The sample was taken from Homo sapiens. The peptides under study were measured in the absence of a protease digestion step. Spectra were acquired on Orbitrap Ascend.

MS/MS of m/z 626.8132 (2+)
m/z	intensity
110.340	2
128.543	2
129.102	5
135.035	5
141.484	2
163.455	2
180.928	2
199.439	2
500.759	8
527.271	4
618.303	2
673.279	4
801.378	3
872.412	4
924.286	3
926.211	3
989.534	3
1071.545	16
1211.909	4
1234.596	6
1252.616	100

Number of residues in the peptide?
A total of 10 residues.

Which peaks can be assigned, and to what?
m/z 500.759: b8++
m/z 527.271: b9-H2O++
m/z 618.303: parent-NH3++
m/z 673.279: b5
m/z 801.378: b6
m/z 872.412: b7
m/z 1071.545: b9
m/z 1252.616: parent

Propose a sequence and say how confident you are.
REEEEKAKAY
Posterior probability: 0.99

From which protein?
Zinc finger matrin-type protein 2 (ZMAT2, Q96NC0), residues 150 to 159.